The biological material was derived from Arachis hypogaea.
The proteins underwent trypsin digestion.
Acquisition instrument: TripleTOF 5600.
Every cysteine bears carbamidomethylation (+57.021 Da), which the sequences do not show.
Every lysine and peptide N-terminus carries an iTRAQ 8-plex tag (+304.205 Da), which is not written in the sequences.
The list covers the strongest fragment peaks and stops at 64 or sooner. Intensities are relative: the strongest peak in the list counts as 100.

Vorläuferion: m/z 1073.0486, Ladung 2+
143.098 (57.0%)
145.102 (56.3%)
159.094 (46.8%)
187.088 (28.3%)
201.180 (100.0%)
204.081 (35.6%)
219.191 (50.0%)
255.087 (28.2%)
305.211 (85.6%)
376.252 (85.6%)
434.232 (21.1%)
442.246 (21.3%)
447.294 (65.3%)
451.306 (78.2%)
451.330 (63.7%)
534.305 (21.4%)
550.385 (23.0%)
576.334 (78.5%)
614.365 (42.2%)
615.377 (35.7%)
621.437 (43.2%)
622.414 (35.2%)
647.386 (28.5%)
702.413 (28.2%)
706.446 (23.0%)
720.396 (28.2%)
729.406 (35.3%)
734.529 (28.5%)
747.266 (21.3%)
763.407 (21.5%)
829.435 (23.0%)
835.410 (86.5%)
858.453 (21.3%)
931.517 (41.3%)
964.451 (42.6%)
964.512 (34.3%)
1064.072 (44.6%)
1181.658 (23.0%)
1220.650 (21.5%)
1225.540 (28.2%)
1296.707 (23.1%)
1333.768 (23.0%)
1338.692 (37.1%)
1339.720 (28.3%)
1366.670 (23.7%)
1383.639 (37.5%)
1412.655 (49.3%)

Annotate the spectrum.
550.385 (y2) | 376.252 (b1) | 447.294 (b2) | 576.334 (b3) | 720.396 (b5) | 835.410 (b6) | 964.451 (b7) | 1225.540 (b10) | 1064.072 (precursor-H2O++) | 159.094 (imm(W))

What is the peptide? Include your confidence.
AAEGSDEGFGWIAVK
Estimated probability: 0.99

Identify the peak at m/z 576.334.
The signal at m/z 576.334 is annotated b3: the first 3 residues (AAE), charge 1+.

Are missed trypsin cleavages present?
None were missed.

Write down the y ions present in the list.
y2.

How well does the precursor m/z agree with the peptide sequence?
Theoretical m/z 1073.0754; mass error -25.0 ppm.